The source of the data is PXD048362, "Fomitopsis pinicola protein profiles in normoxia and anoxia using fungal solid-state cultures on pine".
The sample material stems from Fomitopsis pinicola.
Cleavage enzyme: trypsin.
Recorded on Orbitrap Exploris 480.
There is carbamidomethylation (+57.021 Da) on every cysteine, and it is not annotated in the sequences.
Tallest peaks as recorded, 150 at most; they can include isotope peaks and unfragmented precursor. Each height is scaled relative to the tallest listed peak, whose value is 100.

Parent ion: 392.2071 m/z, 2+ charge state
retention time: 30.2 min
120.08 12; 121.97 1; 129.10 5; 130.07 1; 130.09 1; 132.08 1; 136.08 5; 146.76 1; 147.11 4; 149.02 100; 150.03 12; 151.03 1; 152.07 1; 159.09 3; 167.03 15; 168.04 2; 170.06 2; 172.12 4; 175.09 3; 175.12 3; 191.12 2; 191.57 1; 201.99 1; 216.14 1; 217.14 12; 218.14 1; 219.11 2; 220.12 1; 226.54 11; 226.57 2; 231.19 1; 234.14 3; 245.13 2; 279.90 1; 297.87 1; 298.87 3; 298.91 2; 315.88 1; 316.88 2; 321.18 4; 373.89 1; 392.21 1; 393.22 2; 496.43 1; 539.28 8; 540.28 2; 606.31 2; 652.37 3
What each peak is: 147.11 y1 +K, 234.14 y2 +S, 321.18 y3 +S, 539.28 y5 +FA, 652.37 y6 +L, 245.13 b2 +ML, 129.10 y1-H2O, 130.09 y1-NH3, 216.14 y2-H2O, 217.14 a2, 120.08 F immonium, 218.14 a2 13C, 540.28 y5 13C
Best hit: MLFASSK 0.99
Modifications: none; Error: -0.0 ppm; Share of listed intensity explained: 23%; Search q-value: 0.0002; Precursor neutral mass: 782.400 Da